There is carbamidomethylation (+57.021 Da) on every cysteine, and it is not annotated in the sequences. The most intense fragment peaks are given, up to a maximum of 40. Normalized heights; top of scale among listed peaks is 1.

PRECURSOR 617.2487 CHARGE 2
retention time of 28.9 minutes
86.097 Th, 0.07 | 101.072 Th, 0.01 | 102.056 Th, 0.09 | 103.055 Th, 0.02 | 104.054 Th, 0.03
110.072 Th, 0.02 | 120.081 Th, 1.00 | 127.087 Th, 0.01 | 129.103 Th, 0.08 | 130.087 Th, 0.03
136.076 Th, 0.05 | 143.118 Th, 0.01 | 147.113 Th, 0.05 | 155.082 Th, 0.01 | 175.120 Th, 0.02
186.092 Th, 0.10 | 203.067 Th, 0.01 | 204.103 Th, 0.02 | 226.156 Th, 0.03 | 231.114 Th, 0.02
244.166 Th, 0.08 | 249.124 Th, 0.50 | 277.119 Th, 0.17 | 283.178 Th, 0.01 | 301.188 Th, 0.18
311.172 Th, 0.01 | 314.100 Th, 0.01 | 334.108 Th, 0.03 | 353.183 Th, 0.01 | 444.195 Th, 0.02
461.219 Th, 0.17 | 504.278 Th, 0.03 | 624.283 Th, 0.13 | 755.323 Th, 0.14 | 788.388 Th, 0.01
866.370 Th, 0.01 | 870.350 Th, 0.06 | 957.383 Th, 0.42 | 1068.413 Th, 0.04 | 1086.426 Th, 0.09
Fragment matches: 102.056: Imm-E | 104.054: Imm-M | 120.081: Imm-F | 127.087: int. GP-CO | 129.103: y1-H2O | 130.087: y1-NH3 | 136.076: Imm-Y | 147.113: y1 | 155.082: int. GP | 203.067: int. SD | 226.156: y2-H2O | 244.166: y2 | 249.124: a2 | 277.119: b2 | 283.178: y3-H2O | 301.188: y3 | 334.108: int. SDM | 444.195: y4-NH3 | 461.219: y4 | 624.283: y5 | 755.323: y6 | 870.350: y7 | 957.383: y8 | 1068.413: y9-H2O | 1086.426: y9
Top hit: FESDMYCGPK (0.99)
Modifications: only the fixed ones | Theoretical neutral mass: 1232.4842 Da | Mass error: -1.1 ppm | Share of listed intensity explained: 90% | Backbone bonds with an ion: 9 of 9 | Measured neutral mass: 1232.483 Da | Residues the ladder does not order: none

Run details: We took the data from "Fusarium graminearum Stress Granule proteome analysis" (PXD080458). The sample comes from Fusarium graminearum. Conditions of this sample: extract: stress granule-enriched fraction. The protease used was trypsin. Spectra from Q Exactive.